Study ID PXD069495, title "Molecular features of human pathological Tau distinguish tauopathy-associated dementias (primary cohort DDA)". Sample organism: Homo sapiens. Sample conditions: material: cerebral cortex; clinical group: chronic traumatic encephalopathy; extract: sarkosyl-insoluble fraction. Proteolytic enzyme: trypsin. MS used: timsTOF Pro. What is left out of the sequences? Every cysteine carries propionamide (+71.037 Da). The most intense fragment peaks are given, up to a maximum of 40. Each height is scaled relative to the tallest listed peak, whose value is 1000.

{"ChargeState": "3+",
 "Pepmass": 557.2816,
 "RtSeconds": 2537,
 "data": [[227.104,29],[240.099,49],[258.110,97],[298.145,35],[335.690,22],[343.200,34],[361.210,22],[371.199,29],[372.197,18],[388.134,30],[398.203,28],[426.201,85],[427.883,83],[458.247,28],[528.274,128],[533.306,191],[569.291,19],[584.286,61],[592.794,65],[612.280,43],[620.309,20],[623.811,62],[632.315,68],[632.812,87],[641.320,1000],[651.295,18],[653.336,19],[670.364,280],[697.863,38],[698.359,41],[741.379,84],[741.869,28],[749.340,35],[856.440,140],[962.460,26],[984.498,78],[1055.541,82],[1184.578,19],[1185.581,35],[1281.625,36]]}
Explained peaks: y11++ = 641.320, y6 = 670.364, y5 = 533.306, y7 = 856.440, y9++ = 528.274, b3-H2O = 258.110, y11-NH3++ = 632.812, int PEAQ = 426.201, y13++ = 741.379, y9 = 1055.541, y8 = 984.498, y11-H2O++ = 632.315, y10++ = 592.794, y10-NH3++ = 584.286, int PEAQW = 612.280, y12++ M+1 = 698.359, y12++ = 697.863, y11 = 1281.625, int PEAQWH = 749.340, int PE = 227.104, y6++ = 335.690, y10 = 1184.578, y6-NH3 = 653.336
Assignment: STSIPEAQWHSSLAR
P(correct): 99%
Not ruled out: n/a
Theoretical neutral mass: 1668.8220 Da
Share of listed intensity explained: 83%
Backbone bonds with an ion: 9 of 14
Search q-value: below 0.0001
From protein: Fatty acid synthase (FASN, P49327)
Position in protein: 714-728
Protein's organism: Homo sapiens
Observed mass: 1668.823 Da
Specificity: one end was not made by the enzyme